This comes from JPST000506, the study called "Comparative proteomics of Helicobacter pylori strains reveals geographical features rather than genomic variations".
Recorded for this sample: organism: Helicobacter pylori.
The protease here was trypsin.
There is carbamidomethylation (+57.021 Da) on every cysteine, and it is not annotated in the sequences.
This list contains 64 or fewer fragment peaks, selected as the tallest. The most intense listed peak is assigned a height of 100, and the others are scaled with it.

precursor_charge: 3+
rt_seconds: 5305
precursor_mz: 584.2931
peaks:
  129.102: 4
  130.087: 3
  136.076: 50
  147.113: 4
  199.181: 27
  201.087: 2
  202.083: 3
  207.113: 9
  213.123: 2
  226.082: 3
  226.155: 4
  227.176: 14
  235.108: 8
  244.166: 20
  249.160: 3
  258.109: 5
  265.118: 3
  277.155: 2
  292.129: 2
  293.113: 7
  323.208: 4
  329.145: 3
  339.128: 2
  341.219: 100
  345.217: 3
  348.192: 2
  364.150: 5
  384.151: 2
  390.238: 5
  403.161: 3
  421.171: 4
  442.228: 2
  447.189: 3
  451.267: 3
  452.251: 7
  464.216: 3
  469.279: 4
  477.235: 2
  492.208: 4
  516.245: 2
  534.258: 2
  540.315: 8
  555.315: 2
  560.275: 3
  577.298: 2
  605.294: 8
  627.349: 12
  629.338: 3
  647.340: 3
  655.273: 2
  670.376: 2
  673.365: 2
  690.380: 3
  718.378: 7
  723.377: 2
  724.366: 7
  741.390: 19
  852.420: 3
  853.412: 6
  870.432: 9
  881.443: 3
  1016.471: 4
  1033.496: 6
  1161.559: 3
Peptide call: ILYAEGAYENSAQPPK
P(correct): 0.98
Other contenders: none
Formula: C79H119N19O26
Calculated mass: 1749.8574 Da
Error: +0.1 ppm
Explained intensity: 88%
Backbone bonds with an ion: 13 of 15
Measured neutral mass: 1749.857 Da
Explained peaks: y1-H2O+ 129.102, y1-NH3+ 130.087, immonium Y 136.076, y1+ 147.113, a2+ 199.181, internal-AE 201.087, internal-NS 202.083, internal-YA-CO 207.113, y2-H2O+ 226.155, b2+ 227.176, internal-YA 235.108, y2+ 244.166, internal-LY-CO 249.160, internal-AEG 258.109, internal-YE-CO 265.118, internal-LY 277.155, internal-GAY 292.129, internal-YE 293.113, y3-H2O+ 323.208, internal-AEGA 329.145, y3+ 341.219, internal-LYA 348.192, internal-YAE 364.150, b3+ 390.238, internal-YAEG 421.171, y4-H2O+ 451.267, y4-NH3+ 452.251, y4+ 469.279, internal-LYAE 477.235, y5+ 540.315, y6+ 627.349, b6+ 647.340, a7+ 690.380, b7+ 718.378, y7-H2O+ 723.377, y7-NH3+ 724.366, y7+ 741.390, y8-H2O+ 852.420, y8-NH3+ 853.412, y8+ 870.432, b8+ 881.443, y9-NH3+ 1016.471, y9+ 1033.496, y11+ 1161.559